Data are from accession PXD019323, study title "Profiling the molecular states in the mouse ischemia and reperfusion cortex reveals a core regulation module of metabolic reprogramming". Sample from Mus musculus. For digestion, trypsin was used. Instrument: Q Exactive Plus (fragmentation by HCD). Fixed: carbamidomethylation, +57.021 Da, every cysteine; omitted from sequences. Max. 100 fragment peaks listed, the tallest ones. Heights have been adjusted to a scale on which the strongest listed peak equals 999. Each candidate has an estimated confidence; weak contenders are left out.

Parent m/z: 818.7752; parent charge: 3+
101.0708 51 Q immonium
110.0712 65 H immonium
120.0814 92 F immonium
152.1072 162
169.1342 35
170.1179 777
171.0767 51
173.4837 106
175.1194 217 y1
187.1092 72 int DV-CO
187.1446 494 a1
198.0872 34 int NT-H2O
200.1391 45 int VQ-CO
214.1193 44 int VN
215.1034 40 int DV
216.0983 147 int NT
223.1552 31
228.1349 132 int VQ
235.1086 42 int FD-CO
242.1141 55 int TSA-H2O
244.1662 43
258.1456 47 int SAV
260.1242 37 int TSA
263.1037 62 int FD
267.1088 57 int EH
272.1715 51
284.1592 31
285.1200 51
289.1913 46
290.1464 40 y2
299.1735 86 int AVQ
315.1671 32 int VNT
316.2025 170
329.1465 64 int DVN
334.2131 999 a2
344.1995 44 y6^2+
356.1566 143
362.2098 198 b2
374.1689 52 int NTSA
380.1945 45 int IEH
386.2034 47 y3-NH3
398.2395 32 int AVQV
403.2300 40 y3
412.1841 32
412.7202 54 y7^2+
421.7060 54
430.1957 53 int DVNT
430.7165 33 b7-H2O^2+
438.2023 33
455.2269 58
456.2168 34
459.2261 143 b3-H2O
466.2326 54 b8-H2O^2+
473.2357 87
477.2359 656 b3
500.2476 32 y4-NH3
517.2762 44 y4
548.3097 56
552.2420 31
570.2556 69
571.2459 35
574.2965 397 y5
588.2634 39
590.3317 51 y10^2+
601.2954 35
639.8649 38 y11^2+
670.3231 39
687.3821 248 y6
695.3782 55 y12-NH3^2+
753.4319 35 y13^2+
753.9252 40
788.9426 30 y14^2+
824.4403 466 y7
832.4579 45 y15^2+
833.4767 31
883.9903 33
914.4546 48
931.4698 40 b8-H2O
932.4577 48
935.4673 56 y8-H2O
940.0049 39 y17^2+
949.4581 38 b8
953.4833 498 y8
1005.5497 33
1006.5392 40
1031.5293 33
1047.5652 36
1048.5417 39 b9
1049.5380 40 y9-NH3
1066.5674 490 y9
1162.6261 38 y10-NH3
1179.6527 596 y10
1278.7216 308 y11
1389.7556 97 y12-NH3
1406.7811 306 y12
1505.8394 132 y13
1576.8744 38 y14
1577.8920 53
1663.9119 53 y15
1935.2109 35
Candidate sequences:
* K(hib)FDVNTSAVQVLIEHIGNLDR, probable
PTMs: hydroxyisobutyrylation on K1
Calculated mass: 2453.2914 Da
Precursor error: +5.0 ppm
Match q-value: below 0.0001
Precursor neutral mass: 2453.304 Da
Order not fixed by the main ion series: K1-F2, N5-T6